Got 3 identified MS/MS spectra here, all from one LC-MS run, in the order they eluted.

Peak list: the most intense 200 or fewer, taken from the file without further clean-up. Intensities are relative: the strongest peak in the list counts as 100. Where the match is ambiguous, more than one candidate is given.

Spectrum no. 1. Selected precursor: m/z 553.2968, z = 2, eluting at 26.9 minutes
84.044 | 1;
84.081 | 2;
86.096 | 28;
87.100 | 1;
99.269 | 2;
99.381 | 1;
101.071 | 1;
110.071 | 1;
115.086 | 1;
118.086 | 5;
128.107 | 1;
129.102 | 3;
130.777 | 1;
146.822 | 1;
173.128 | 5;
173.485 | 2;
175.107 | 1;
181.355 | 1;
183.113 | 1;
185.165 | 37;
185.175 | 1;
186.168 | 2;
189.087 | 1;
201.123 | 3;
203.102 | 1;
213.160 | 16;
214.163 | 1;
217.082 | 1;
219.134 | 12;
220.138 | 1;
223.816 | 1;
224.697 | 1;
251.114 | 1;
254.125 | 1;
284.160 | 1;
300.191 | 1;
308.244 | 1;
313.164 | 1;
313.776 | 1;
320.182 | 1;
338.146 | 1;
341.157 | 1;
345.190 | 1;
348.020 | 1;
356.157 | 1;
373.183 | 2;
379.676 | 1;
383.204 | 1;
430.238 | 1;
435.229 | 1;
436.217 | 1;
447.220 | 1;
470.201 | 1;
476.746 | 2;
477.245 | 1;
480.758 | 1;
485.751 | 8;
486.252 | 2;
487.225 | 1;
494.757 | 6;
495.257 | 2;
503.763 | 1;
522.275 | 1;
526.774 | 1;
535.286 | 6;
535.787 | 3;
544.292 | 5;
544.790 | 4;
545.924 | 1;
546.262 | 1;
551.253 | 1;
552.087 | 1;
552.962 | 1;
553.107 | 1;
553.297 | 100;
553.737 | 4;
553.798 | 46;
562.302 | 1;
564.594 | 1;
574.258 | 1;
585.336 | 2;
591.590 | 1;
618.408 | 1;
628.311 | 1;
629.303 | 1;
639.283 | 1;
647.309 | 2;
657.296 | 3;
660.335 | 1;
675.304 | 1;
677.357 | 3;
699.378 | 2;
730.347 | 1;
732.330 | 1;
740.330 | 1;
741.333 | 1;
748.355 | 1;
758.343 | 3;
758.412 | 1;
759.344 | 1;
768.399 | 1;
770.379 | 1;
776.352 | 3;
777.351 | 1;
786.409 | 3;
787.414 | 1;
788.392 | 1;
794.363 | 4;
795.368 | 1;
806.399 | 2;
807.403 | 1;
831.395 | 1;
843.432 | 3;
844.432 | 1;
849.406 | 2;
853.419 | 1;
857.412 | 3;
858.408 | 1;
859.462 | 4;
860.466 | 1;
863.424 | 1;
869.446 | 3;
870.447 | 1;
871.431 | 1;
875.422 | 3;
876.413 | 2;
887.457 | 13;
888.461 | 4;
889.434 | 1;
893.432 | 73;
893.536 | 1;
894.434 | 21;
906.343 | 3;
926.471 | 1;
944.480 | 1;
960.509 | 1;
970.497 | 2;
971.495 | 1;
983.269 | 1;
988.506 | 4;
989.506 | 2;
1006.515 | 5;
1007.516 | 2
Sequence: VISERNSTTV, probability 99%
Annotated peaks:
- 84.044: imm. E-H2O
- 86.096: imm. L/I
- 87.100: imm. L/I 13C
- 118.086: y1
- 175.107: int. TT-CO
- 185.165: a2
- 186.168: a2 13C
- 189.087: int. ST
- 201.123: y2-H2O
- 203.102: int. TT
- 213.160: b2
- 214.163: b2 13C
- 217.082: int. SE
- 219.134: y2
- 220.138: y2 13C
- 300.191: b3
- 320.182: y3
- 373.183: int. SER
- 435.229: b8-H2O++
- 447.220: y8++
- 485.751: b9-H2O++
- 486.252: b9-H2O++ 13C
- 487.225: int. SERN
- 494.757: b9++
- 495.257: b9++ 13C
- 503.763: y9++
- 544.292: precursor-H2O++
- 544.790: precursor-H2O++ 13C
- 553.297: precursor++
- 553.798: precursor++ 13C
- 585.336: b5
- 660.335: y6-NH3
- 677.357: y6
- 699.378: b6
- 758.412: a7
- 768.399: b7-H2O
- 786.409: b7
- 787.414: b7 13C
- 788.392: y7-H2O
- 806.399: y7
- 807.403: y7 13C
- 859.462: a8
- 860.466: a8 13C
- 869.446: b8-H2O
- 870.447: b8-H2O 13C
- 875.422: y8-H2O
- 876.413: y8-NH3
- 887.457: b8
- 888.461: b8 13C
- 893.432: y8
- 894.434: y8 13C
- 960.509: a9
- 970.497: b9-H2O
- 971.495: b9-H2O 13C
- 988.506: b9
- 989.506: b9 13C
- 1006.515: y9
- 1007.516: y9 13C

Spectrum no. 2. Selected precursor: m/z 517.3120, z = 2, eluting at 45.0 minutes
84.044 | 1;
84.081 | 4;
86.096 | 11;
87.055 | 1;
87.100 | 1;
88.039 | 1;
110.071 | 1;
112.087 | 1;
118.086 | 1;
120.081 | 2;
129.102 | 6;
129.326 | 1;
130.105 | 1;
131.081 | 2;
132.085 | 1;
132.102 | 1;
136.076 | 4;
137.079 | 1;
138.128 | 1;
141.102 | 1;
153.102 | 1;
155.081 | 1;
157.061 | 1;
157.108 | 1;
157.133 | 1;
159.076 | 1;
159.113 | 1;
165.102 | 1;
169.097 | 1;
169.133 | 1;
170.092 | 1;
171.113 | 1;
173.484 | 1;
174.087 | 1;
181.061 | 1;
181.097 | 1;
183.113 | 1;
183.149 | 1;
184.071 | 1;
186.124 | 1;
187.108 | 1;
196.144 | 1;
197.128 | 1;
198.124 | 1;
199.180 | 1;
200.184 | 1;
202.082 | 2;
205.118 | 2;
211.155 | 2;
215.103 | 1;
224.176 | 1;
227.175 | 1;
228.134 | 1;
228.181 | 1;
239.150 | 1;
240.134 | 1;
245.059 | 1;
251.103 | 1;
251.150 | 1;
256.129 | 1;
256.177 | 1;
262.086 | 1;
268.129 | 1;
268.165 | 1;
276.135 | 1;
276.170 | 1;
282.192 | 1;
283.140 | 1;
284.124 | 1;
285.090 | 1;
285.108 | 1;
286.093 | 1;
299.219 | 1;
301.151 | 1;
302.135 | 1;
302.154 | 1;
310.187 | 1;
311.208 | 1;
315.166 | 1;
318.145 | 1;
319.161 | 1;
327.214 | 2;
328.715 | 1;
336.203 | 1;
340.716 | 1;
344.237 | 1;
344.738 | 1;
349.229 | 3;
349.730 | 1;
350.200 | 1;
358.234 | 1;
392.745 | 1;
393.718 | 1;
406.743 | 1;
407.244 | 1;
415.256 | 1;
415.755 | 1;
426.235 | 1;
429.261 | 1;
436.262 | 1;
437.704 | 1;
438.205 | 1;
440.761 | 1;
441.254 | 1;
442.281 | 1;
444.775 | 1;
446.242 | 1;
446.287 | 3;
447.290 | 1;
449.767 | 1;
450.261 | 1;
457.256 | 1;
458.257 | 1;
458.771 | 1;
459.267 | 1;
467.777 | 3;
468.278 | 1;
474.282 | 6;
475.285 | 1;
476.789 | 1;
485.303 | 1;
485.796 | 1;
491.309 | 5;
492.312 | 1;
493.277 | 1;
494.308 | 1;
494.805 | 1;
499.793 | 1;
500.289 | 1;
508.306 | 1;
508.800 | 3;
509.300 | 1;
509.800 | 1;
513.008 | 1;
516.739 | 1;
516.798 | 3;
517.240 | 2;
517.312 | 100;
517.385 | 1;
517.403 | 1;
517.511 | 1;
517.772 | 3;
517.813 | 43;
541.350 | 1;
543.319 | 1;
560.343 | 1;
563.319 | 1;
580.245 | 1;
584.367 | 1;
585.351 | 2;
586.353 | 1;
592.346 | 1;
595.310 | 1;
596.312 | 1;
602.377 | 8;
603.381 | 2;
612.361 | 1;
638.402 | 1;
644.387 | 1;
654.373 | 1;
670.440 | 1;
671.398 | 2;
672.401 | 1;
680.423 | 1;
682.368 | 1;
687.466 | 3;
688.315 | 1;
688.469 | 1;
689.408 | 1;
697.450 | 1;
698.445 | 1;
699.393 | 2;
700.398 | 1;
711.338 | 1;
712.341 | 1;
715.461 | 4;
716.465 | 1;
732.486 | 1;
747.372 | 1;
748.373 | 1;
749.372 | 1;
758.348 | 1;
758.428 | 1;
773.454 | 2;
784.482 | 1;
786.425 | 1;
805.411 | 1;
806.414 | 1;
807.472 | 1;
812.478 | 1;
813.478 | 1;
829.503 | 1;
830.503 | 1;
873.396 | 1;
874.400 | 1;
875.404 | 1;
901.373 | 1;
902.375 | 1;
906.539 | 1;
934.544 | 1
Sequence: RVAFKINSV, probability 99%
Annotated peaks:
- 84.081: imm. K-NH3
- 86.096: imm. L/I
- 87.055: imm. N
- 87.100: imm. L/I 13C
- 112.087: imm. R-NH3
- 118.086: y1
- 120.081: imm. F
- 171.113: int. VA
- 174.087: int. NS-CO
- 184.071: int. NS-H2O
- 187.108: y2-H2O
- 202.082: int. NS
- 205.118: y2
- 228.134: int. IN
- 228.181: a2
- 239.150: b2-NH3
- 256.177: b2
- 276.170: int. FK
- 299.219: a3
- 301.151: y3-H2O
- 302.135: y3-NH3
- 302.154: y3-H2O 13C
- 310.187: b3-NH3
- 315.166: int. INS
- 319.161: y3
- 327.214: b3
- 349.229: b6-H2O++
- 349.730: b6-H2O++ 13C
- 358.234: b6++
- 406.743: b7-NH3++
- 407.244: b7-NH3++ 13C
- 415.256: b7++
- 415.755: b7++ 13C
- 446.287: a4
- 447.290: a4 13C
- 449.767: b8-H2O++
- 450.261: b8-NH3++
- 457.256: b4-NH3
- 458.257: b4-NH3 13C
- 458.771: b8++
- 474.282: b4
- 475.285: b4 13C
- 508.306: precursor-H2O++
- 508.800: precursor-NH3++
- 509.300: precursor-NH3++ 13C
- 509.800: precursor-NH3++ 13C2
- 517.312: precursor++
- 543.319: y5-NH3
- 560.343: y5
- 584.367: b5-H2O
- 585.351: b5-NH3
- 586.353: b5-NH3 13C
- 602.377: b5
- 603.381: b5 13C
- 687.466: a6
- 688.469: a6 13C
- 697.450: b6-H2O
- 715.461: b6
- 716.465: b6 13C
- 812.478: b7-NH3
- 813.478: b7-NH3 13C
- 829.503: b7
- 830.503: b7 13C

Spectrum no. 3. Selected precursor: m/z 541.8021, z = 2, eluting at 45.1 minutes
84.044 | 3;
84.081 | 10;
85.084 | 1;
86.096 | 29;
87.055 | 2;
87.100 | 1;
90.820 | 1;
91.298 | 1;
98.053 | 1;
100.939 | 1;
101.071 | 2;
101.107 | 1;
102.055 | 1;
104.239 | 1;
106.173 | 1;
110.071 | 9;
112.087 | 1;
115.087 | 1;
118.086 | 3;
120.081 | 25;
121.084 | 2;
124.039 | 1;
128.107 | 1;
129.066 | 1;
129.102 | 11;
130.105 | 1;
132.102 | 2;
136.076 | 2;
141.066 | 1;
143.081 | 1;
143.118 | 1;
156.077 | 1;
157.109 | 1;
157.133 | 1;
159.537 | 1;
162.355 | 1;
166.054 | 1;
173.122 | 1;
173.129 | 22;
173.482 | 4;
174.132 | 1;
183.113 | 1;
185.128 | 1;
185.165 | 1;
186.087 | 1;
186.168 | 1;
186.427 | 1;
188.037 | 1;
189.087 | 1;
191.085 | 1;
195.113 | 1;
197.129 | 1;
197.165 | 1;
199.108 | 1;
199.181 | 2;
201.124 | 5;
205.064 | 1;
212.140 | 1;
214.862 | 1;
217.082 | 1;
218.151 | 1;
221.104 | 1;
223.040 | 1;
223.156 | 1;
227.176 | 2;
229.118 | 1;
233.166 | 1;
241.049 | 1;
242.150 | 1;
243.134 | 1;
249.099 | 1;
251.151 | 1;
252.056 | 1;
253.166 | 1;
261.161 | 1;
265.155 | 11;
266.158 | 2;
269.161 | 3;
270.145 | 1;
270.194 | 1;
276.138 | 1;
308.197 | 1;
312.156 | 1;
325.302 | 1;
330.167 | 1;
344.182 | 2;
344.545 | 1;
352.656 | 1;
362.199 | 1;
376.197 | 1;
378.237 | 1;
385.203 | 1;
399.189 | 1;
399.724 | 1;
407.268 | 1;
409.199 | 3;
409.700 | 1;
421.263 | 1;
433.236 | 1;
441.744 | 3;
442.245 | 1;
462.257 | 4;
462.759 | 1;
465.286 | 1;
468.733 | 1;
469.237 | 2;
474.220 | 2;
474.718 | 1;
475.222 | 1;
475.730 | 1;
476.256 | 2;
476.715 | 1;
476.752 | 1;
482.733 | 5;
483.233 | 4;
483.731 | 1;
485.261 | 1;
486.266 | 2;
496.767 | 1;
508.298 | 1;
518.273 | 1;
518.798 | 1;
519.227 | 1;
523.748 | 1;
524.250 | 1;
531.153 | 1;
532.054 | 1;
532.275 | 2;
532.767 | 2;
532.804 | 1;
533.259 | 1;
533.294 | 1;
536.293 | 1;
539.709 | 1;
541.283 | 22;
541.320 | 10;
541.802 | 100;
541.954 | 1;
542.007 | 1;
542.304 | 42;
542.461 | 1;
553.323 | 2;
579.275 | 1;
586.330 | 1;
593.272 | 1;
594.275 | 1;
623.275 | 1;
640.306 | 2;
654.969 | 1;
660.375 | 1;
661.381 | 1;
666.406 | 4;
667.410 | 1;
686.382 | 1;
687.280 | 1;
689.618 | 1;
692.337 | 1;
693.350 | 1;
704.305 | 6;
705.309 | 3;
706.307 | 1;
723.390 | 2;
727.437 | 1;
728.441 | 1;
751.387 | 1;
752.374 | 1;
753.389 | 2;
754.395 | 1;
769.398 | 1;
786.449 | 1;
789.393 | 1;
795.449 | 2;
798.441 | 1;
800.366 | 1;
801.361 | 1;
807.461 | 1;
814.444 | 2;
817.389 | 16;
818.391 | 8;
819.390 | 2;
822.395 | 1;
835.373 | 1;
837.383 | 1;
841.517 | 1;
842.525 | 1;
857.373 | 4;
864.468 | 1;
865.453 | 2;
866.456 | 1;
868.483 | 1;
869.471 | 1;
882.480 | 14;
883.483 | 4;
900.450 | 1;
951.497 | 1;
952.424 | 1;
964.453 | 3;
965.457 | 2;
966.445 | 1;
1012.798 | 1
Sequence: SLSELRQHL, probability 99%
Annotated peaks:
- 84.044: imm. E-H2O
- 86.096: imm. L/I
- 87.100: imm. L/I 13C
- 101.071: imm. Q
- 102.055: imm. E
- 110.071: imm. H
- 112.087: imm. R-NH3
- 132.102: y1
- 173.129: a2
- 174.132: a2 13C
- 183.113: b2-H2O
- 201.124: b2
- 251.151: y2-H2O
- 269.161: y2
- 270.145: b3-H2O
- 312.156: int. LSE-H2O
- 330.167: int. LSE
- 399.189: b4-H2O
- 441.744: y7++
- 442.245: y7++ 13C
- 476.256: b8++
- 476.752: b8++ 13C
- 486.266: int. SELR
- 533.294: precursor-NH3++
- 536.293: y4-NH3
- 541.802: precursor++
- 542.304: precursor++ 13C
- 553.323: y4
- 666.406: y5
- 667.410: y5 13C
- 686.382: b6
- 786.449: a7
- 795.449: y6
- 814.444: b7
- 864.468: y7-H2O
- 865.453: y7-NH3
- 866.456: y7-NH3 13C
- 882.480: y7
- 883.483: y7 13C
- 951.497: b8

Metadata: Taxon: Homo sapiens. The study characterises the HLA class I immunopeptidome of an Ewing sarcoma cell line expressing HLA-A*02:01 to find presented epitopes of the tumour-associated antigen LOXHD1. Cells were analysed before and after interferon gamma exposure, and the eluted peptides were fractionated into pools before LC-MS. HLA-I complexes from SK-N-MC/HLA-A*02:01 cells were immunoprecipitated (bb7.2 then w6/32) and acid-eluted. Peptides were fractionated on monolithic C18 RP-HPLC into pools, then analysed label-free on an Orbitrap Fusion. There was no protease digestion in this experiment. Acquisition: HCD on Orbitrap Fusion.